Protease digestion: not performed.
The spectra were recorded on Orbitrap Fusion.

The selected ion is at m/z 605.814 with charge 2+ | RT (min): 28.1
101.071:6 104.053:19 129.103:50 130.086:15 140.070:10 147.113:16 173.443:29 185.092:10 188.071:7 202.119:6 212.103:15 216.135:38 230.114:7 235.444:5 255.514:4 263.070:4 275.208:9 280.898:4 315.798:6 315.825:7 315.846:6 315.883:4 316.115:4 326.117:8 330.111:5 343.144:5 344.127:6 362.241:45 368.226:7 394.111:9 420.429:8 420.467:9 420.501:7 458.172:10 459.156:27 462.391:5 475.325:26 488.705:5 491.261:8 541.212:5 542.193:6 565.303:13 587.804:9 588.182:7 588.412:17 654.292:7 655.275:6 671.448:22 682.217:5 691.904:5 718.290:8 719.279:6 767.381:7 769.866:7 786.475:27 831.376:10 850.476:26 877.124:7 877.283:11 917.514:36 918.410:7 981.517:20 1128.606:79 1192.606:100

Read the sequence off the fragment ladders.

The precursor, m/z 605.814 with charge state 2+, has neutral mass 1209.613 Da.

The y series goes from the C-terminus, and its starting value is water plus a proton (19.018):
y1 147.113: +128.095 = K
y2 275.208: +128.095 = K
y3 362.241: +87.033 = S
y4 475.325: +113.084 = L/I
y5 588.412: +113.087 = L/I
y7 850.476: +262.064 = maybe D + M(+15.99), or M + M; order not shown
y8 981.517: +131.041 = M
Mass difference, last y ion to MH+: 229.10 = maybe Q + T; order not shown

These steps get as far as <gap 229.10>M<gap 262.064>LLSKK, leaving the gaps open. Mass does not tell L from I, so L stands for either.

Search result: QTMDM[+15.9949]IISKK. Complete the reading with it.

229.10 = QT (calculated 229.106)
262.064 = DM[+15.9949] (calculated 262.062)
The peptide's calculated mass is 1209.610 Da.

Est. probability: 99%
Peaks accounted for:
ion	m/z
a1	101.071
imm M	104.053
y1-H2O	129.103
y1-NH3	130.086
y1	147.113
a2	202.119
b2-H2O	212.103
b2	230.114
y2	275.208
b3-H2O	343.144
b3-NH3	344.127
y3	362.241
y6(2+)	368.226
int. MDM[+15.9949]	394.111
b4-H2O	458.172
b4-NH3	459.156
y4	475.325
y8(2+)	491.261
y5	588.412
y6-CH4SO	671.448
b6-H2O	718.290
b6-NH3	719.279
y7-CH4SO	786.475
b7-H2O	831.376
y7	850.476
y8-CH4SO	917.514
b8-H2O	918.410
y8	981.517